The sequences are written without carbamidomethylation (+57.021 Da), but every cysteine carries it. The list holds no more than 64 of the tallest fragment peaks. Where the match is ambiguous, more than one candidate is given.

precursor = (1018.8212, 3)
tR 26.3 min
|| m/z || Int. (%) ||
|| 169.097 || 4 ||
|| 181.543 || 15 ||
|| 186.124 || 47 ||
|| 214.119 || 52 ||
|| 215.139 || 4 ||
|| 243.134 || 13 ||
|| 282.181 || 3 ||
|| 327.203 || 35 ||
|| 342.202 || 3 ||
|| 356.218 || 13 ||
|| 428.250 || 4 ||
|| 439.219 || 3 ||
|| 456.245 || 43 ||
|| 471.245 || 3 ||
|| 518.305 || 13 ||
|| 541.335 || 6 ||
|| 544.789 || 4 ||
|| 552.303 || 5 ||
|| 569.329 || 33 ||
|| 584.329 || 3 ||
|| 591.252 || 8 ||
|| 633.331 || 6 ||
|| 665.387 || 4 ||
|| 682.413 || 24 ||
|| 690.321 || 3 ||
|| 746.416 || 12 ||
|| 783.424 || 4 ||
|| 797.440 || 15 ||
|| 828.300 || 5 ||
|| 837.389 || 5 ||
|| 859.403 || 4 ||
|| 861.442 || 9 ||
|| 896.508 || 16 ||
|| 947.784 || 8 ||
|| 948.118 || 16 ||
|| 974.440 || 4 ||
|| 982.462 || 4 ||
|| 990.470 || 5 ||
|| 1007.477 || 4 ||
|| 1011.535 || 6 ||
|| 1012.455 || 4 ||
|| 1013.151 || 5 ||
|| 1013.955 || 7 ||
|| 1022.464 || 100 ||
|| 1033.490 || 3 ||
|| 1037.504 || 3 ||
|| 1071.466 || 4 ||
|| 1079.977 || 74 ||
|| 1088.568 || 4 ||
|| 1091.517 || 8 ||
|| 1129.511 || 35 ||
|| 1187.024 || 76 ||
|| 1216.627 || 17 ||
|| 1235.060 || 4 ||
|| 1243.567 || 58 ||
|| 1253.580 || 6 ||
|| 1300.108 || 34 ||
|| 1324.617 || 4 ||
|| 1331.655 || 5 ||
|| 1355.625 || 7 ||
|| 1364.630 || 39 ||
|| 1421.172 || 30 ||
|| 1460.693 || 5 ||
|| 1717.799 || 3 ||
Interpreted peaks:
y4: 518.305
y5: 633.331
y6: 746.416
y7: 861.442
y9: 1088.568
y9^2: 544.789
y11: 1216.627
y12: 1331.655
y13: 1460.693
y15: 1717.799
y15^2: 859.403
y18^2: 1022.464
y19^2: 1079.977
y20^2: 1129.511
y21^2: 1187.024
y22^2: 1243.567
y23^2: 1300.108
y24^2: 1364.630
y25^2: 1421.172
y25^3: 947.784
b2: 214.119
b3: 327.203
b4: 456.245
b5: 569.329
b6: 682.413
b7: 797.440
b8: 896.508
b9: 1011.535
y18-NH3^2: 1013.955
y19-NH3^2: 1071.466
y22-NH3^2: 1235.060
y24-H2O^2: 1355.625
b4-NH3: 439.219
b5-NH3: 552.303
b6-NH3: 665.387
a2: 186.124
a4: 428.250
a5: 541.335
parent-NH3^3: 1013.151
internal-IE-CO: 215.139
internal-IE: 243.134
internal-VIE: 342.202
internal-IEL: 356.218
internal-ELLD: 471.245
y25^3+i: 948.118
Best hit: NVIELLDVDPNDQEEDGANIDLDSQRK
Reliability: 99%
Other possibilities: none
Chemical formula: C126H204N36O52
Error: -0.2 ppm
Bonds covered: 17 of 26
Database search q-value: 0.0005
From protein: 26S proteasome regulatory subunit 6A (PSMC3, P17980)
Location: 92-118
Observed mass: 3053.442 Da
Order not shown by the fragments: N1-V2, P10-D12, Q13-E14, G17-A18, N19-I20, S24-K27

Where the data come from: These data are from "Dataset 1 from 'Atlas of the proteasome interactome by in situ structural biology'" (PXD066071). Origin (species): Homo sapiens. Sample conditions: treatment: in situ SDA crosslinking with UV; fraction: SEC fraction 5. Proteins were cut into peptides with trypsin. The experiment used Orbitrap Eclipse as its mass spectrometer.